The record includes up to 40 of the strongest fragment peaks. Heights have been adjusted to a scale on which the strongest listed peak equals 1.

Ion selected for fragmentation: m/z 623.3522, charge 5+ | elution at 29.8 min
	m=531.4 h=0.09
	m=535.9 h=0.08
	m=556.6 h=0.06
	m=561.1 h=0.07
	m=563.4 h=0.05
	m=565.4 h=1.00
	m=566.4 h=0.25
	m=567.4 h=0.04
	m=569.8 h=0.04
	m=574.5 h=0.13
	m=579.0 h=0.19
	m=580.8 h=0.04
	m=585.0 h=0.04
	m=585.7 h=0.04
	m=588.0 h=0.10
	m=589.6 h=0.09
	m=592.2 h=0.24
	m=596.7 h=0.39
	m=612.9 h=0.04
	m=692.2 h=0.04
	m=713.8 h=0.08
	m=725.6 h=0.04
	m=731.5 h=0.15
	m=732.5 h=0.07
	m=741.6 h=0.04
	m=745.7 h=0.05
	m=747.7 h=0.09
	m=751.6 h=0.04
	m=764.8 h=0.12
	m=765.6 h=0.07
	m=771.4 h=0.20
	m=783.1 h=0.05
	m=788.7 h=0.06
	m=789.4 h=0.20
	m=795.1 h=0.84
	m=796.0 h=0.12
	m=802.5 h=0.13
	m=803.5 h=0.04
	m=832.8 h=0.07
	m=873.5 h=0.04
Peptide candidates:
  SKEHINIGTIGHVDHGKTTLTAAISTVLAK (strong, 90%)
Elemental formula: C136H230N40O43 | Calculated monoisotopic mass: 3111.7040 Da | Precursor error: +6.6 ppm | Backbone bonds with an ion: 5 of 29 | Organism: Mesomycoplasma hyopneumoniae | Precursor neutral mass: 3111.725 Da
Assigned peaks: y5 531.4, y7 731.5, y8 802.5, y9 873.5, y23^3+ 764.8, b21^3+ 747.7, b22^3+ 771.4, b23^3+ 795.1, y7 M+1 732.5, y8 M+1 803.5

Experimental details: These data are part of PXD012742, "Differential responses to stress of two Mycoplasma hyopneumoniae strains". Organisms in this study: Mesomycoplasma hyopneumoniae J and Mesomycoplasma hyopneumoniae 7448. Sample details: strain: 7448; treatment: control (no stress). Proteolysis: trypsin. Precursors were fragmented using CID; instrument: LTQ Orbitrap Elite. Fragments were measured at unit resolution, so match them within 0.5 m/z.